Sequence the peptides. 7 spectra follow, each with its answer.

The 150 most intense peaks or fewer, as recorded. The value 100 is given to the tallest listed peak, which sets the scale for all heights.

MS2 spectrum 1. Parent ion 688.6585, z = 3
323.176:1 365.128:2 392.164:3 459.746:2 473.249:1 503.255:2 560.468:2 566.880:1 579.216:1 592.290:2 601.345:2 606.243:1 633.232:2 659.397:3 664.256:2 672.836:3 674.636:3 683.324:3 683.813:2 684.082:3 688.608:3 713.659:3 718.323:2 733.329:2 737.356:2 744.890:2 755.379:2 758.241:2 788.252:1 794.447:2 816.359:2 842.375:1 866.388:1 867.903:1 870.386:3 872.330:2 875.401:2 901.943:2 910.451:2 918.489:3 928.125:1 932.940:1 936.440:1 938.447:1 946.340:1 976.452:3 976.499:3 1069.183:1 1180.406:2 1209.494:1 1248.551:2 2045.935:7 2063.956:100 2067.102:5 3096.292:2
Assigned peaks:
473.249	y5
601.345	y6 +K
866.388	y15^2+
592.290	b5
870.386	b7 +DY
1248.551	b10 +YNT
816.359	b14-17^2+
936.440	b17-18^2+
Plausible peptides:
* KGFC(+57.02)VDYYNTTNKGSPGR: 90%
Precursor error: +0.3 ppm
Backbone bonds with an ion: 6 of 17
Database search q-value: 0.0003

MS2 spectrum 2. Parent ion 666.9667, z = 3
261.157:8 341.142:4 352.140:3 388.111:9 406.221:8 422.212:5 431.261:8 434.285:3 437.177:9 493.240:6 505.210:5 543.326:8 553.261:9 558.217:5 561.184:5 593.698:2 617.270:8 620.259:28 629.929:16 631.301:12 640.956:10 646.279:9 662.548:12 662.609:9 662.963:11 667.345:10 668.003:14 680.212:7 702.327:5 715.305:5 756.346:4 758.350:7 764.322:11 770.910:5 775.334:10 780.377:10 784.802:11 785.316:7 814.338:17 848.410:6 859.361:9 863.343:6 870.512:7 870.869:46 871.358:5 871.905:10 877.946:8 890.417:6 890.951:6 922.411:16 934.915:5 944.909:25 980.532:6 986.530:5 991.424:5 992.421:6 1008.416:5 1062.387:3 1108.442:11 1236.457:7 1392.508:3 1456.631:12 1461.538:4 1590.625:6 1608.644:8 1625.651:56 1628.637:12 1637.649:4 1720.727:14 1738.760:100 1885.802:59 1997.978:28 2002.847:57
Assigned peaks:
922.411	y8
505.210	y9^2+ +S
617.270	y11^2+ +SH
1625.651	y15
1738.760	y16 +L
1885.802	y17 +F
261.157	b2 +IF
431.261	b4 +LG
991.424	y9-18
992.421	y9-17
1608.644	y15-17
1720.727	y16-18
Plausible peptides:
* IFLGDYGSHSSEDDESIK: 90%
Precursor error: -3.6 ppm
Backbone bonds with an ion: 7 of 17
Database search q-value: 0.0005

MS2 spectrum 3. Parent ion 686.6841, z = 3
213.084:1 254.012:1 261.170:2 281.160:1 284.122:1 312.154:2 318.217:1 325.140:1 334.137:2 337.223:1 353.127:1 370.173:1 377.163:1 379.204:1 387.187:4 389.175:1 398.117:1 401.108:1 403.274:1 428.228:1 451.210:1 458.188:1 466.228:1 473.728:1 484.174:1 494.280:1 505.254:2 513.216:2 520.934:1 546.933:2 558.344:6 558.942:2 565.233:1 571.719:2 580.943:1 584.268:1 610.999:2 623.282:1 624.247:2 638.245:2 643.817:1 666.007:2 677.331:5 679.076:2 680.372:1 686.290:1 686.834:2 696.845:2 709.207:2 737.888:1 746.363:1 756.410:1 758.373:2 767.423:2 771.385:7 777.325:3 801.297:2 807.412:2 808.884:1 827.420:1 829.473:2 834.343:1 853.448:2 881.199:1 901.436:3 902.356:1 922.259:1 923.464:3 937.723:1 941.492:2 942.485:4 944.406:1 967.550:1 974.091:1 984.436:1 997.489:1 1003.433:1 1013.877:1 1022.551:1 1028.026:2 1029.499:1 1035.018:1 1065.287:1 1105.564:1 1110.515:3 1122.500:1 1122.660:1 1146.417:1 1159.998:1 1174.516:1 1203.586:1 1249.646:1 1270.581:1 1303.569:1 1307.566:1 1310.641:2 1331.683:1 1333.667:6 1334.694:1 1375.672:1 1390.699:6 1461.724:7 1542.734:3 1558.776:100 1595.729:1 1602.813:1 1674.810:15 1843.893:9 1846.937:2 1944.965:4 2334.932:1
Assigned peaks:
558.344	y4
829.473	y7 +GVD
1105.564	y9 +FE
1333.667	y11 +PM
1390.699	y12 +G
1461.724	y13 +A
1558.776	y14 +P
1843.893	y17 +GLD
1944.965	y18 +T
942.485	b18^2+
428.228	y3-17
941.492	y8-17
771.385	y14-17^2+
284.122	int DPA
334.137	int FEG
387.187	int TGLD
Plausible peptides:
* ITGLDPAGPMFEGVDINRR: 98%
Precursor error: -2.9 ppm
Backbone bonds with an ion: 10 of 18
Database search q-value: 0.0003

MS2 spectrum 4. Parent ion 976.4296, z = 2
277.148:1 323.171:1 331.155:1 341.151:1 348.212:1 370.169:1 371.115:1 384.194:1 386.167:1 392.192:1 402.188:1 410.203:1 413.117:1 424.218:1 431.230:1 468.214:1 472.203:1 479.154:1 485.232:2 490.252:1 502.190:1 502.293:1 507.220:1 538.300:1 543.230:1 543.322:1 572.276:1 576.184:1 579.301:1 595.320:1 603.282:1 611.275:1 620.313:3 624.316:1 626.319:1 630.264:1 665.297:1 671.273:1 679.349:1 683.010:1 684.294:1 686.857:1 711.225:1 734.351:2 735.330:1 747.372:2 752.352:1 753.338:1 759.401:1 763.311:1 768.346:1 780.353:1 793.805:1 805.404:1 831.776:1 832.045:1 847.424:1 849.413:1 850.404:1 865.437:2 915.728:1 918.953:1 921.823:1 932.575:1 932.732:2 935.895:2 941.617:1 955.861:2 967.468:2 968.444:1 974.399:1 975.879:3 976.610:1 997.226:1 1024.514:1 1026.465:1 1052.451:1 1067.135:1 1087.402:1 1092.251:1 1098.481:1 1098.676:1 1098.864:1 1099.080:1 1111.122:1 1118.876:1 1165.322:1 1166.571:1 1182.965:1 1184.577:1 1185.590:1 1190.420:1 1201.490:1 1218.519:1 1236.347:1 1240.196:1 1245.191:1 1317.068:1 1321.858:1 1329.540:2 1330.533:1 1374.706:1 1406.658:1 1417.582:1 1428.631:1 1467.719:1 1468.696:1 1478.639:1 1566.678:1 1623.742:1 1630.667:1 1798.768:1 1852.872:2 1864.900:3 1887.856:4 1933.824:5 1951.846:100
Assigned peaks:
620.313	y5
780.353	y6 +C(+57.02)
1087.402	y8 +C(+57.02)M(+15.99)
1329.540	y10 +EL
323.171	b4
410.203	b5 +S
752.352	b8 +NVE
865.437	b9 +L
603.282	y5-17
763.311	y6-17
1478.639	y12-64
392.192	b5-18
507.220	b6-17
734.351	b8-18
735.330	b8-17
847.424	b9-18
1951.846	p
1330.533	y10 13C
Plausible peptides:
* GPPASNVELC(+57.02)M(+15.99)C(+57.02)PANYR: 90%
Precursor error: +3.1 ppm
Backbone bonds with an ion: 7 of 16
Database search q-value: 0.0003

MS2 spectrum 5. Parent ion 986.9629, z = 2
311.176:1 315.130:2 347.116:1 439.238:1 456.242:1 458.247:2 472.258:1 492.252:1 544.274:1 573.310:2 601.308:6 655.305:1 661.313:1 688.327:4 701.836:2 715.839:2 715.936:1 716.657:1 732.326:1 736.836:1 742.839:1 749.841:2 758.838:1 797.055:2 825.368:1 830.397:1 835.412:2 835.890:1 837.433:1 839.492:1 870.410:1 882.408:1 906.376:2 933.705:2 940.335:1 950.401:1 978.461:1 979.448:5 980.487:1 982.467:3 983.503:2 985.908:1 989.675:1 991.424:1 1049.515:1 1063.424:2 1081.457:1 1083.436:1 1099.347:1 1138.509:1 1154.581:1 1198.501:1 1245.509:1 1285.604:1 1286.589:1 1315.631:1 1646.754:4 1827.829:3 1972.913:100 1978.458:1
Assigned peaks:
544.274	y4
688.327	y6 +GS
991.424	y9 +TSD
1138.509	y10 +F
472.258	b4
601.308	b5 +E
835.412	b7 +PH
982.467	b8 +F
1285.604	b11 +TSD
758.838	b14^2+ +GSS
749.841	b14-18^2+
573.310	a5
978.461	p-17^2+
1972.913	p
Plausible peptides:
* FRPAEPHFTSDGSSFYK: 90%
Precursor error: -0.1 ppm
Backbone bonds with an ion: 7 of 16
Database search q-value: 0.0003

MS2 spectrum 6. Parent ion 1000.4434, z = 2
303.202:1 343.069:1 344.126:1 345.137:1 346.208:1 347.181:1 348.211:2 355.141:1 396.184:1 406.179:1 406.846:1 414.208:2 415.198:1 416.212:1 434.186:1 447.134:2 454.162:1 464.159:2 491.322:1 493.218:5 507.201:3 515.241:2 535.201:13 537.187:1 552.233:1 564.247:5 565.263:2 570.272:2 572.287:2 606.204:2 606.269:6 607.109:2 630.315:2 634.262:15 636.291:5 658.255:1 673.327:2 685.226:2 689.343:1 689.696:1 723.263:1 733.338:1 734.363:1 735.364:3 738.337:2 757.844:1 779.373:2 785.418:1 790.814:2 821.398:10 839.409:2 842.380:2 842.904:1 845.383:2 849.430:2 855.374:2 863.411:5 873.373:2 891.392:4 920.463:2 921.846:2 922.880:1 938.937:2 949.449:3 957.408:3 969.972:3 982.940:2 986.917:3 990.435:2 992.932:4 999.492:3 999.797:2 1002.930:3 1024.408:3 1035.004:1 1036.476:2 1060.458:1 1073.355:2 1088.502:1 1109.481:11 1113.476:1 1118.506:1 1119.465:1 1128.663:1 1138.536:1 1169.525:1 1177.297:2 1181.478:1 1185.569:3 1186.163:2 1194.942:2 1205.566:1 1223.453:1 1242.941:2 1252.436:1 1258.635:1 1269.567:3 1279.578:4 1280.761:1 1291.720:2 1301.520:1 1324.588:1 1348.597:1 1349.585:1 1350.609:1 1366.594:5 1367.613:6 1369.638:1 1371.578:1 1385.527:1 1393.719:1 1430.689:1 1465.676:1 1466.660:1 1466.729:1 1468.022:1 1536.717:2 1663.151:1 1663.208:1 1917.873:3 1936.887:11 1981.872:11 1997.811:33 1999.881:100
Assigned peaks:
406.179	y3 +C(+57.02)AR
493.218	y4 +S
564.247	y5 +A
734.363	y7 +VA
821.398	y8 +S
949.449	y9 +Q
1109.481	y10 +C(+57.02)
1279.578	y12 +GL
1366.594	y13 +S
1465.676	y14 +V
733.338	y14^2+
1536.717	y15 +A
842.380	y16^2+ +M(+15.99)
464.159	b4
535.201	b5 +A
634.262	b6 +V
891.392	b9 +SGL
1348.597	y13-18
1349.585	y13-17
873.373	b9-18
507.201	a5
606.269	a6
863.411	a9
Plausible peptides:
* C(+57.02)GVM(+15.99)AVSGLC(+57.02)QSVAASC(+57.02)AR: 99%
Precursor error: -1.1 ppm
Backbone bonds with an ion: 12 of 18
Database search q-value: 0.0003

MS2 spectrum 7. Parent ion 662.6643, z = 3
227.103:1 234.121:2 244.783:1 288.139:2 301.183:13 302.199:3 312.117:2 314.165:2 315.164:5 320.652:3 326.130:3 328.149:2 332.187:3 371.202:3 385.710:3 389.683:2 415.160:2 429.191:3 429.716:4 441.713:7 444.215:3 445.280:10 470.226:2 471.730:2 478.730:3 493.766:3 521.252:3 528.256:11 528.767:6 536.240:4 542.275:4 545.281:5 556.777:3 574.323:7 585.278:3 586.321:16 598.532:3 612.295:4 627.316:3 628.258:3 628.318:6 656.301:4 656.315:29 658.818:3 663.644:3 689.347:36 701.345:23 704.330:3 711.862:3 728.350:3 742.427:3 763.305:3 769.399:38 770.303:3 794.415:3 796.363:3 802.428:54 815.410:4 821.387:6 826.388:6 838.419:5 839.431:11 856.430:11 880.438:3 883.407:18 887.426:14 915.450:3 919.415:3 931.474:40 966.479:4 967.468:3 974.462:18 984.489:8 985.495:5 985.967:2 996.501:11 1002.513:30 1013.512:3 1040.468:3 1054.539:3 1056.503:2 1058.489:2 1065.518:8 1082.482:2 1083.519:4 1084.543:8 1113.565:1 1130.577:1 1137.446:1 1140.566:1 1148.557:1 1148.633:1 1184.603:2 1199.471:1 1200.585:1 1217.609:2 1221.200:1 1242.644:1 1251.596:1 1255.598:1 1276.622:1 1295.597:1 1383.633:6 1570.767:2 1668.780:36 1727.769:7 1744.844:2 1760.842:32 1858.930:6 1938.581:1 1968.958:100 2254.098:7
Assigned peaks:
332.187	y3 +ANK
445.280	y4 +L
574.323	y5 +E
689.347	y6 +D
802.428	y7 +L
931.474	y8 +E
1002.513	y9 +A
1130.577	y10 +Q
1217.609	y11 +S
528.256	b4
656.315	b5 +Q
769.399	b6 +L
856.430	b7 +S
984.489	b8 +Q
315.164	y3-17
556.777	y10-18^2+
1200.585	y11-17
838.419	b7-18
966.479	b8-18
967.468	b8-17
628.318	a5
985.495	b8 13C
Plausible peptides:
* LHYNQLSQAELDELANK: 99%
Precursor error: -7.2 ppm
Backbone bonds with an ion: 11 of 16
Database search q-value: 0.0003

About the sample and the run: Species of origin: Mus musculus. Proteins were digested with trypsin. The instrument was timsTOF Pro. The software merged each recognised isotope cluster into one peak at charge 1.